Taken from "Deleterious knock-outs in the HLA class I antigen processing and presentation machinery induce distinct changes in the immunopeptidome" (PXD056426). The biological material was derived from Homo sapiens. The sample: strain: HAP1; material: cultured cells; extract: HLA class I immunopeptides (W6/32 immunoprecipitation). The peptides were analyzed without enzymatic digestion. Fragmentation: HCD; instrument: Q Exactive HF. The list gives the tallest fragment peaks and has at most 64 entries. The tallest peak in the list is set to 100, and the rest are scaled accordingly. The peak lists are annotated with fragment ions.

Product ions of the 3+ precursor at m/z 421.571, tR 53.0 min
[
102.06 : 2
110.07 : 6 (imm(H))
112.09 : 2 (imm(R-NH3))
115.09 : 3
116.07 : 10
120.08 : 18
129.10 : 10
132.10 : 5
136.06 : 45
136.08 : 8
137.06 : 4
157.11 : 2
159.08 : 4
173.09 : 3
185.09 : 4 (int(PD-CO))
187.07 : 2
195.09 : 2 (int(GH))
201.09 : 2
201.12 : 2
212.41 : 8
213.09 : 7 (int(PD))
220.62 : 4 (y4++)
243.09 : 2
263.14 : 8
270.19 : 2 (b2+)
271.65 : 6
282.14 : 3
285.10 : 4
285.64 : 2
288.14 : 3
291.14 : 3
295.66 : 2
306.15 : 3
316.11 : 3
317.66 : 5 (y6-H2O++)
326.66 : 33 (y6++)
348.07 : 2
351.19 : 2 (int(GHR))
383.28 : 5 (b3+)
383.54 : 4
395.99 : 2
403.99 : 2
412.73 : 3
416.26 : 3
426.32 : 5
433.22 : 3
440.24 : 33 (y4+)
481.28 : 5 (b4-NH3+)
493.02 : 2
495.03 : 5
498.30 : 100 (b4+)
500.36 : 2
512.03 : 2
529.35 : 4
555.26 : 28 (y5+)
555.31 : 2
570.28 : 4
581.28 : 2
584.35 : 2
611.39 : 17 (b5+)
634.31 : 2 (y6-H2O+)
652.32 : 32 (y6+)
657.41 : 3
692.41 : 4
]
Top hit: RILDIPDGHRA
Posterior probability: 0.99
Mods: none
Molecular formula: C54H91N19O16
Calculated mass: 1261.6891 Da
Bond coverage: 6 of 10
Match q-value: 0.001
Protein match: Protein FAM117A (FAM117A, Q9C073)
Protein positions: 236-246
Organism: Homo sapiens
Observed mass: 1261.691 Da